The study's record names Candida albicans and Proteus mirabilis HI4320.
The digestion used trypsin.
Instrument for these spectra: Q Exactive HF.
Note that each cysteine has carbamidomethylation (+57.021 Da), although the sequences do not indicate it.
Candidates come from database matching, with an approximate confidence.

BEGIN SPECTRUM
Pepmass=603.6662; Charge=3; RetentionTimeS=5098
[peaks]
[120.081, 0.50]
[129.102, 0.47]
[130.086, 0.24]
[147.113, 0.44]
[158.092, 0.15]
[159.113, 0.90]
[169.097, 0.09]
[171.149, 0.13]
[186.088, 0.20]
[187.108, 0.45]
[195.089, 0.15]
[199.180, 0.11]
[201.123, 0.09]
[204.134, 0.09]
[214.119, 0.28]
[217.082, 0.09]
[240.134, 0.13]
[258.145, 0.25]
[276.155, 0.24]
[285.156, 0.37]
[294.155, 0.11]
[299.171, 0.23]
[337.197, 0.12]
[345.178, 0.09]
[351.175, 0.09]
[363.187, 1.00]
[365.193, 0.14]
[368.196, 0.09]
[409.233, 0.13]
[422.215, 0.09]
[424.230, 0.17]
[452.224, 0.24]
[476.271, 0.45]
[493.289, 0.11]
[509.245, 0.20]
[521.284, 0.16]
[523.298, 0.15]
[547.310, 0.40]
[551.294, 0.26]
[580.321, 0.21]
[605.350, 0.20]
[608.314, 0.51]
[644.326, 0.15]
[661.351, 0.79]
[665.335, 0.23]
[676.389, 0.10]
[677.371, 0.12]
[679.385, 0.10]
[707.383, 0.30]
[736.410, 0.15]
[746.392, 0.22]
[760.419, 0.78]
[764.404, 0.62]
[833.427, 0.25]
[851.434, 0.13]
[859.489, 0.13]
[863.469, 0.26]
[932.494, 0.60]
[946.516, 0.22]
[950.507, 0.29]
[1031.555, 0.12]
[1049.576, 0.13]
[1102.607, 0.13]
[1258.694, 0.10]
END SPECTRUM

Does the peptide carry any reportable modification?
No modification to report.

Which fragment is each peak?
129.102 [y1-H2O]; 130.086 [y1-NH3]; 147.113 [y1]; 158.092 [int. NA-CO]; 159.113 [a2]; 169.097 [b2-H2O]; 186.088 [int. NA]; 187.108 [b2]; 195.089 [int. HG]; 201.123 [int. LS]; 214.119 [int. VN]; 217.082 [int. SE]; 258.145 [y2-H2O]; 276.155 [y2]; 285.156 [int. VNA]; 294.155 [int. HGV]; 299.171 [int. NAL]; 345.178 [y3-H2O]; 351.175 [int. HGVG]; 363.187 [y3]; 365.193 [int. GGLH]; 476.271 [y4]; 523.298 [y10^2+]; 547.310 [y5]; 551.294 [b6]; 580.321 [a7]; 608.314 [b7]; 644.326 [y6-NH3]; 661.351 [y6]; 679.385 [a8]; 707.383 [b8]; 736.410 [a9]; 746.392 [b9-H2O]; 760.419 [y7]; 764.404 [b9]; 859.489 [y8]; 863.469 [b10]; 932.494 [b11-H2O]; 946.516 [y9]; 950.507 [b11]; 1031.555 [b12-H2O]; 1049.576 [b12]; 1102.607 [y11]; 1258.694 [y13]

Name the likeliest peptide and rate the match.
VSGGLHGVGVSVVNALSEK
Match confidence: secure, 99%

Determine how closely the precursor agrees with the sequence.
The error is -1.3 ppm relative to the theoretical m/z of 603.6670.